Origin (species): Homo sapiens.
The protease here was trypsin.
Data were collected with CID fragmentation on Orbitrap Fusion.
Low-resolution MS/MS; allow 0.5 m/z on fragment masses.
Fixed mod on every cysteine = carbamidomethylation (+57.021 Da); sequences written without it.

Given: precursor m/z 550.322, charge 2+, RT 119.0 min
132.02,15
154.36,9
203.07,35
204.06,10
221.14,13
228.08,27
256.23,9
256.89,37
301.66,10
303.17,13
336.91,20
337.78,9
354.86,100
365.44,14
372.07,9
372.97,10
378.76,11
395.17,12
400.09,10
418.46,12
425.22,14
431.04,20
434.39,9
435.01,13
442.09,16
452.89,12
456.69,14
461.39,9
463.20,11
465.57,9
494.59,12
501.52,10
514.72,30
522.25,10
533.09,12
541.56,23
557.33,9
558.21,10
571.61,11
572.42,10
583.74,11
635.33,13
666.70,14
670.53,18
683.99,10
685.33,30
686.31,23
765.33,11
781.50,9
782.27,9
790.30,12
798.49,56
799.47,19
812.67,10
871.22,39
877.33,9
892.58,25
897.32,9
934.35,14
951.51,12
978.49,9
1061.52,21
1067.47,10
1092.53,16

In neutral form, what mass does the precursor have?
Applying (m/z − 1.00728) × 2 yields 1098.629 Da.

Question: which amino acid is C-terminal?
Leucine or isoleucine, L/I.

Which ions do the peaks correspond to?
* 132.02 = y_1
* 203.07 = y_2
* 228.08 = b_2
* 541.56 = parent-H2O++
* 557.33 = b_5
* 685.33 = b_6
* 798.49 = b_7
* 799.47 = b_7 M+1
* 951.51 = b_9-NH3

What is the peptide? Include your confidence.
#1 NIVTEQLVAL, probability 0.99

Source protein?
Nuclear pore complex protein Nup133 (NUP133, Q8WUM0), residues 799 to 808.